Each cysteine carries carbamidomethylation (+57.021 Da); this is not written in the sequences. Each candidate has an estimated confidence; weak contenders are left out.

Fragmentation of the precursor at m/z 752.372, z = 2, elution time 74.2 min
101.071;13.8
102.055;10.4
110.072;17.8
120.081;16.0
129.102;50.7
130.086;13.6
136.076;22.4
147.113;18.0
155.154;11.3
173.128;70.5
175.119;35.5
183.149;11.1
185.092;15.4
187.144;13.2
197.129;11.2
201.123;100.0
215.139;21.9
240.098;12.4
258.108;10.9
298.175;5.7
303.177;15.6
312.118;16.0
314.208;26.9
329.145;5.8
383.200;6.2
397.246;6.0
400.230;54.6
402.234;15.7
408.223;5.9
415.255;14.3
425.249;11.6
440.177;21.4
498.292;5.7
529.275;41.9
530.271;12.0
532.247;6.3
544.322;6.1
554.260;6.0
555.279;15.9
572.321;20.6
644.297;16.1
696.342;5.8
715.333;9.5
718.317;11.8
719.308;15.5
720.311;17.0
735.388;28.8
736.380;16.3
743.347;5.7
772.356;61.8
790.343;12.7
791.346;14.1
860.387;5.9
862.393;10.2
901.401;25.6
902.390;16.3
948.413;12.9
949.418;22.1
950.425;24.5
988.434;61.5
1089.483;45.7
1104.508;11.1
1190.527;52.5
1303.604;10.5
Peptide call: SLLTTSEGADEPQR
Posterior probability: 0.99
Modifications: none | Calculated mass: 1502.7213 Da | Explained intensity: 58% | Bond coverage: 12 of 13 | Source protein: Galactokinase (GALK1, P51570) | Residues: 74-87 | Taxon: Homo sapiens | Neutral mass: 1502.729 Da
Ions assigned: {"Imm-Q": 101.07, "Imm-E": 102.06, "a2": 173.13, "y1": 175.12, "int. LT-28": 187.14, "int. LT-18": 197.13, "b2": 201.12, "int. LT": 215.14, "int. EGA-18": 240.10, "int. EGA": 258.11, "y2": 303.18, "b3": 314.21, "y3-17": 383.20, "b4-18": 397.25, "y3": 400.23, "b4": 415.26, "b5-18": 498.29, "y4": 529.28, "y5": 644.30, "y6": 715.33, "y7": 772.36, "y8": 901.40, "y9": 988.43, "y10": 1089.48, "b11": 1104.51, "y11": 1190.53, "y12": 1303.60}

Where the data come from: Sample species: Homo sapiens. Sample details: strain: primary erythroid progenitor (CFU-E) cells; material: whole cell lysate; clinical group: healthy donor; treatment: unstimulated, growth factor deprived; method: label-free LC-MS/MS, Q Exactive. Fragmentation mode: HCD.